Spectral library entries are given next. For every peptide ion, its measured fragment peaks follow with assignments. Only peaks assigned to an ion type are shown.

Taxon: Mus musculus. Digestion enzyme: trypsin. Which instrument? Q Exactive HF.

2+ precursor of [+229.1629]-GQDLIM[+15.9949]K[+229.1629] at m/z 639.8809
m/z 230.170 intensidad 100 <intact tag>
m/z 287.192 intensidad 6 <b1>
m/z 376.276 intensidad 65 <y1>
m/z 387.257 intensidad 5 <a2>
m/z 415.251 intensidad 6 <b2>
m/z 459.313 intensidad 19 <y2-CH4SO>
m/z 530.278 intensidad 50 <b3>
m/z 572.400 intensidad 9 <y3-CH4SO>
m/z 607.880 intensidad 41 <parent-CH4SO²⁺>
m/z 615.364 intensidad 5 <a4>
m/z 643.363 intensidad 24 <b4>
m/z 685.482 intensidad 12 <y4-CH4SO>
m/z 728.452 intensidad 20 <a5>
m/z 756.448 intensidad 13 <b5>
m/z 839.483 intensidad 4 <b6-CH4SO>
Estimated confidence: high